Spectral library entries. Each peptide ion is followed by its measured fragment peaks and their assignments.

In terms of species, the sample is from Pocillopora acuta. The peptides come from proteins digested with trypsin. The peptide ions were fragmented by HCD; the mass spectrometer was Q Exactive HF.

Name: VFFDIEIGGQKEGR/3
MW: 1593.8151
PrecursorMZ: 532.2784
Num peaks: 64
110.07 79
115.09 24
116.07 33
120.08 999 imm F
129.10 318
130.09 34
136.08 120
143.12 36
147.11 52
175.12 77 y1
183.11 24
183.15 32
187.11 23
197.13 38
200.14 80
201.12 143 internal DI-CO
215.14 62 internal IE-CO
217.10 25
219.15 532 a2
229.12 85 internal DI
232.14 102 y2
235.11 46 internal FD-CO
240.13 41
243.13 108 internal IE
247.14 167 b2
251.07 78
263.10 153 internal FD
267.15 69 internal FF-CO
272.12 29
295.14 34 internal FF
304.10 64
304.16 32
358.16 98 internal DIE
361.18 35 y3
366.19 71 y7²⁺
376.19 104 internal FDI
410.17 97 internal FFD
422.73 133 y8²⁺
477.23 35
478.25 83 y9-H2O²⁺
487.26 119 y9²⁺
489.28 46 y4
499.77 28
501.31 94
505.23 124 internal FDIE
517.24 31
543.80 147 y10²⁺
601.31 157 y11²⁺
617.33 29 y5
630.33 40
674.36 107 y6
674.85 233 y12²⁺
714.35 37 y7-NH3
731.38 664 y7
748.38 48 y13²⁺
766.38 29
837.44 27
844.46 337 y8
846.45 31 b7-H2O
955.49 34 y9-H2O
956.48 29 y9-NH3
973.50 251 y9
1086.59 61 y10
1201.63 60 y11
Probability correct: 99%

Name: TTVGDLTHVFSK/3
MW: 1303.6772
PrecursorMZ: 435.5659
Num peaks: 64
101.07 84
102.06 102
110.07 279 imm H
112.08 133
120.08 753 imm F
129.10 999 y1-H2O
130.09 993 y1-NH3
136.08 343
143.12 73
147.11 384 y1
157.10 434 internal VG
157.13 201
159.08 100
159.09 80
173.13 534 internal TV-CO
175.11 643 a2
183.11 82 internal TV-H2O
183.15 97
185.09 267 b2-H2O
199.18 92
201.12 230 internal TV
203.10 424 b2
215.14 89 internal LT
216.13 81 y2-H2O
227.18 73
234.14 234 y2
235.11 99 internal FS
235.66 119
237.13 78 internal HV
244.17 109
249.16 116
251.07 135
272.12 218 internal VGD
284.16 72 b3-H2O
288.20 76
297.20 77
309.17 107 y5²⁺
338.18 88 internal THV
359.70 93 y6²⁺
381.21 292 y3
385.22 159
414.89 97
416.24 145 y7²⁺
473.76 112 y8²⁺
480.28 194 y4
493.26 89 y9-H2O²⁺
498.31 100
499.30 73
502.26 572 y9²⁺
524.24 112
529.32 77
550.30 72
551.80 197 y10²⁺
593.31 120 y11-H2O²⁺
595.32 109
617.34 291 y5
623.31 246
651.35 133
718.39 365 y6
722.38 74
770.38 102
831.47 119 y7
946.50 84 y8
1003.52 420 y9
Probability correct: 99%

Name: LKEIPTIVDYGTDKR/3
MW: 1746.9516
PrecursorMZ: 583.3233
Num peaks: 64
129.10 999
130.09 49
136.08 400 imm Y
143.12 113
147.11 88
171.11 72
173.13 55
175.12 160 y1
180.10 38
181.10 42
183.15 50
185.16 47
187.14 39
197.13 56
197.16 34
199.11 77
201.12 122
211.14 32
215.14 101
226.12 41
229.12 46
240.13 53
242.19 107 b2
251.07 67
286.14 32
294.18 45 internal IPT-H2O
303.21 175 y2
312.19 43 internal IPT
370.19 50 y6²⁺
371.23 73 b3
399.23 42
475.24 33
526.29 67 internal PTIVD
552.28 34
576.31 105 y5
588.32 34
602.29 40
604.28 44
632.83 162 y11²⁺
655.34 37
661.35 33
663.35 32
664.40 34 b6-H2O
682.42 75 b6
687.40 39
689.37 36 y12²⁺
711.35 32
725.35 32
739.37 130 y6
751.35 46
760.42 40
774.40 35
783.39 34
795.49 35 b7
824.43 42
854.40 214 y7
865.39 82
912.48 40
923.49 36
953.47 157 y8
976.46 33
996.43 50
1066.54 51 y9
1264.65 49 y11
Probability correct: 99%

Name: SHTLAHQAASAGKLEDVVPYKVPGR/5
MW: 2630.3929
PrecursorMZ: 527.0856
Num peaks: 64
185.16 237
186.12 141 y5³⁺
187.14 115
201.12 98
208.07 87
213.16 106
225.10 467 b2
233.13 216 internal PY-CO
244.17 256
251.07 115
261.12 118 internal PY
304.12 140
312.17 87 y3-NH3
329.19 999 y3
332.68 83
379.19 93 b7-H2O²⁺
388.20 186 b7²⁺
389.22 129 internal PYK
408.74 478 y7²⁺
414.71 84 b8-H2O²⁺
423.71 115 b8²⁺
428.26 521 y4
466.26 87
473.25 107
484.32 104
492.26 84 b5-H2O
493.75 100 b10-H2O²⁺
510.27 163 b5
510.95 83
514.77 124
539.94 114 b16³⁺
556.36 352 y5
565.31 318
567.29 126
572.31 127 y16³⁺
572.96 105 b17³⁺
575.29 85
575.80 109
602.32 127
608.33 95
619.33 85 a6
629.32 85 b6-H2O
629.85 156 y11²⁺
630.34 185 y11²⁺+i
630.84 87 b13²⁺
631.33 121
638.36 100
642.33 85
647.33 189 b6
683.37 240
690.36 88
695.39 126
697.35 114
719.42 197 y6
732.90 143
733.40 144
741.38 92
747.39 88
800.41 93 b16-H2O²⁺
809.40 131 b16²⁺
816.47 782 y7
818.47 92
858.94 170 b17²⁺
908.46 144 b18²⁺
Probability correct: 99%